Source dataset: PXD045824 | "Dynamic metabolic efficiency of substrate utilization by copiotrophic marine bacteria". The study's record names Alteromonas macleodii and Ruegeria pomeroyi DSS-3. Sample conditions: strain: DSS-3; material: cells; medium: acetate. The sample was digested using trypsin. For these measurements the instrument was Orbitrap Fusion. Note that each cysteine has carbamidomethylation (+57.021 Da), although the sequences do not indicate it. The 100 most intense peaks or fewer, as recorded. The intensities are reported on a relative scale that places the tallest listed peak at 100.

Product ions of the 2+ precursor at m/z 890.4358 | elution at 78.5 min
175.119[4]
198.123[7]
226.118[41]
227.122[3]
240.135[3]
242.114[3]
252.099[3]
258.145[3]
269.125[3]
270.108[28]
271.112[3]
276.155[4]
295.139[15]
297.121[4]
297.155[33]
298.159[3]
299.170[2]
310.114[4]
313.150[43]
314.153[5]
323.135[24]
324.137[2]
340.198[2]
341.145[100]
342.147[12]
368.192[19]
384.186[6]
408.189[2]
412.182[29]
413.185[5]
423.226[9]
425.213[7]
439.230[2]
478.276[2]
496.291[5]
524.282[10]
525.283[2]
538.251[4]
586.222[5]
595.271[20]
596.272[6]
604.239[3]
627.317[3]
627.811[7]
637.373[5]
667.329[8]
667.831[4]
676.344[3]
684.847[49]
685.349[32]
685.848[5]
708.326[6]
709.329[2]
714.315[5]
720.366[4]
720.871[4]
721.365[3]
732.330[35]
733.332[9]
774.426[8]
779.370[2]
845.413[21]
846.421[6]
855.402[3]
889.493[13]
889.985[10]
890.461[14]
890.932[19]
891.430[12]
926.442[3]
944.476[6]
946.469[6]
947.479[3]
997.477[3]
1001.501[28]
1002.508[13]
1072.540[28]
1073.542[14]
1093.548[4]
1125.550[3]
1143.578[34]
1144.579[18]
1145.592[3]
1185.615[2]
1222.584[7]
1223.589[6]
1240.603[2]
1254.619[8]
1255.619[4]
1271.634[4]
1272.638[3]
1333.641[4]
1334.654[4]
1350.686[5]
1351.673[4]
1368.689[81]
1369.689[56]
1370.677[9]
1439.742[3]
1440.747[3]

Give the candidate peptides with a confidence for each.
(pyro)-QGTAAPQAAGVIHGDFEK
Probability correct: 99%

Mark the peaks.
- y2+, 276.16
- y3+, 423.23
- y4+, 538.25
- y5+, 595.27
- y6+, 732.33
- y7+, 845.41
- y8+, 944.48
- y9+, 1001.50
- y10+, 1072.54
- y11+, 1143.58
- y12+, 1271.63
- y13+, 1368.69
- y13++, 684.85
- y14++, 720.37
- b3+, 270.11
- b4+, 341.15
- b5+, 412.18
- b8+, 708.33
- b9+, 779.37
- y2-H2O+, 258.15
- y6-H2O+, 714.32
- y12-NH3+, 1254.62
- y12-H2O++, 627.32
- y12-NH3++, 627.81
- y13-H2O+, 1350.69
- y13-NH3+, 1351.67
- b3-H2O+, 252.10
- b4-H2O+, 323.14
- a3+, 242.11
- a4+, 313.15
- a5+, 384.19
- internal PQ-CO, 198.12
- internal PQ, 226.12
- internal AAP, 240.14
- internal APQ, 297.16
- internal AAGV, 299.17
- internal HGD, 310.11
- internal AAPQ, 368.19
- internal PQAAG, 425.21
- internal PQAAGV, 524.28
- internal PQ isotope, 227.12
- b3+ isotope, 271.11
- internal APQ isotope, 298.16
- a4+ isotope, 314.15
- b4-H2O+ isotope, 324.14
- b4+ isotope, 342.15
- b5+ isotope, 413.19
- internal PQAAGV isotope, 525.28
- y5+ isotope, 596.27
- y13++ isotope, 685.35
- y13++ 2nd isotope, 685.85
- b8+ isotope, 709.33
- y14++ isotope, 720.87
- y6+ isotope, 733.33
- y7+ isotope, 846.42
- y9+ isotope, 1002.51
- y10+ isotope, 1073.54
- y11+ isotope, 1144.58
- y11+ 2nd isotope, 1145.59
- y12-NH3+ isotope, 1255.62
- y12+ isotope, 1272.64
- y13+ isotope, 1369.69

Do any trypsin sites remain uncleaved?
No.